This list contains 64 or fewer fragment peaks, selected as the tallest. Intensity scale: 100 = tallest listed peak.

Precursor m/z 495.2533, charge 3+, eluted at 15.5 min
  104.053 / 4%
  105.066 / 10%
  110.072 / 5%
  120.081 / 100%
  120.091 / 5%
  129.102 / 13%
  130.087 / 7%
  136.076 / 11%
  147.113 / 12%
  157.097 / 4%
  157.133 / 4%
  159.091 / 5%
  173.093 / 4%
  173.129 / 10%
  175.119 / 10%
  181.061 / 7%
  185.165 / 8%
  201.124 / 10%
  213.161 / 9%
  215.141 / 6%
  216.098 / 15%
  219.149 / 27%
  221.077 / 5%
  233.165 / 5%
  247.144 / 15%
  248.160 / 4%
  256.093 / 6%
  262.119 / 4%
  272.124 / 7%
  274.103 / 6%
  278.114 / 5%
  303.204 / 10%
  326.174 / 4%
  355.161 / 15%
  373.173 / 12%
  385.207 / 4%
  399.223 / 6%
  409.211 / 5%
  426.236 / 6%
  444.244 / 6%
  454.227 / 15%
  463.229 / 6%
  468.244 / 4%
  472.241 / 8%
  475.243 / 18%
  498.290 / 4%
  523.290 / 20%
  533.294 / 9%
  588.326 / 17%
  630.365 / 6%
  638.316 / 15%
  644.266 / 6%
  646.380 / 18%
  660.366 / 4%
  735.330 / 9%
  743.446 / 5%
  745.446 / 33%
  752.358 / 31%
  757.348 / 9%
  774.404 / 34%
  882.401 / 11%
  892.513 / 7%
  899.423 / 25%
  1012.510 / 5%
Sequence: VGDTVIFNDGYGVK
Estimated probability: 0.99
Alternatives: none found
Precursor error: +1.8 ppm
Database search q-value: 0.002
Neutral mass: 1482.738 Da
Residues the ladder does not order: V1-G2, G10-Y11, G12-V13
Ion assignments: y1 at 147.113; y3 at 303.204; y5 at 523.290; y6 at 638.316; y7 at 752.358; y8 at 899.423; y9 at 1012.510; b2 at 157.097; b3 at 272.124; b4 at 373.173; b5 at 472.241; y1-NH3 at 130.087; y7-NH3 at 735.330; y8-NH3 at 882.401; b4-H2O at 355.161; b5-H2O at 454.227; a2 at 129.102; a5 at 444.244; int(TV-CO) at 173.129; int(VI-CO) at 185.165; int(TV) at 201.124; int(VI) at 213.161; int(GDT-H2O) at 256.093; int(FN) at 262.119; int(GDT) at 274.103; int(GYG) at 278.114; immonium F at 120.081; immonium Y at 136.076

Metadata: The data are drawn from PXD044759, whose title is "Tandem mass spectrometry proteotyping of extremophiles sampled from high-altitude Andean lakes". The proteins were cleaved with trypsin. For these measurements the instrument was Q Exactive HF.